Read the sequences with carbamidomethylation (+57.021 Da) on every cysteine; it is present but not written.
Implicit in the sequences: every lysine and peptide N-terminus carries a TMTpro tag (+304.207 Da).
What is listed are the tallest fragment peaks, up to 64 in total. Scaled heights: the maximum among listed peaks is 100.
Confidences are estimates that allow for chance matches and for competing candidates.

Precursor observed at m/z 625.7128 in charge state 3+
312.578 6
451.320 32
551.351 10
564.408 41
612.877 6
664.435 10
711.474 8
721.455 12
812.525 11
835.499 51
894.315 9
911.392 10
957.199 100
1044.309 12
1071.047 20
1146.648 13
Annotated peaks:
  451.320 y1+
  551.351 b2+
  564.408 y2+
  664.435 b3+
  711.474 y3+
  721.455 b4+
  812.525 y4+
  835.499 b5+
  1146.648 b8-H2O+
Matches:
1. VFLGNVETFIK, very strong, 99%
Mods: only the fixed ones; Molecular formula: C77[13C]14H145N15[15N]4O22; Precursor error: +0.2 ppm; Explained intensity: 53%; Cleavages seen: 8 of 10; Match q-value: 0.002; Protein match: Elongator complex protein 1 (ELP1, O95163); Position in protein: 762-772; Taxon: Homo sapiens

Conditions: organism=Homo sapiens. The study asks how cancer-associated fibroblasts make EML4-ALK-driven non-small cell lung cancer cells resistant to ALK kinase inhibitors. Cell-type-specific labelling with amino acid precursors (CTAP) was combined with TMTpro 16-plex expression proteomics to compare cancer cells in monoculture and in coculture with fibroblasts, treated with vehicle (DMSO) or an ALK inhibitor, with 4 replicates each. All runs here are high-pH fractions of one multiplexed pool. Recorded for this sample: run type: fraction series; extract: whole proteome (no phospho-enrichment); tmt channels: vehicle (DMSO) or ALK inhibitor (AL1), monoculture or coculture with fibroblasts, 4 replicates each; fraction: 03. enzyme=trypsin. MS/MS acquired on Q Exactive.